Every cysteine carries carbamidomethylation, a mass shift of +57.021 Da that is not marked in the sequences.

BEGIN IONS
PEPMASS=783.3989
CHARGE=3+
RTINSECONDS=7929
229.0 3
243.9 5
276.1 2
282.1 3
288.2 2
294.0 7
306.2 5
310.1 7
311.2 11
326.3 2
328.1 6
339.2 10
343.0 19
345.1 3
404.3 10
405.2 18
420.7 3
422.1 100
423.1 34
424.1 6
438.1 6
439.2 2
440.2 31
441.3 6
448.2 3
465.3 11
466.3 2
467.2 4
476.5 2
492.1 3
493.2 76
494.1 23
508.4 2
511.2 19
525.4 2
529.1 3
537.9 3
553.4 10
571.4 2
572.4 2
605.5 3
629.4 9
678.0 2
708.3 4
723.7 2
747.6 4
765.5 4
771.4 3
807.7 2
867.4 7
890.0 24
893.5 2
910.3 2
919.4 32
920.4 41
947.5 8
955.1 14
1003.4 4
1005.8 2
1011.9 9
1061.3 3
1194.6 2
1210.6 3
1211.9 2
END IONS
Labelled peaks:
mz,ion
306.2,y2 +MR
867.4,y7
919.4,y15^2+
955.1,y16^2+ +A
339.2,b3 +[Gln->pyro-Glu]-QNL
440.2,b4 +T
511.2,b5 +A
288.2,y2-H2O
422.1,b4-H2O
493.2,b5-H2O
311.2,a3
423.1,b4-H2O isotope
441.3,b4 isotope
494.1,b5-H2O isotope
Peptide call: [Gln->pyro-Glu]-QNLTAPATMIDWRPVVHEMR
Probability: 90%
Runners-up: n/a
Mass error: +7.8 ppm
Share of listed intensity explained: 56%
Cleavages seen: 5 of 19
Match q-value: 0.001
Observed mass: 2347.175 Da

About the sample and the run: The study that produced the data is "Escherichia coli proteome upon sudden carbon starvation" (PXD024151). The specimen is from Escherichia coli. The study compares the proteome of Escherichia coli in exponential growth in LB with cells that were suddenly shifted to carbon-free M9 salts for 4 hours. Each condition has two biological replicates, analysed label-free. The sample: material: cells. Peptides were generated by digestion with trypsin. Data were collected with CID fragmentation on LTQ Orbitrap Elite. Low-resolution MS/MS; allow 0.5 m/z on fragment masses.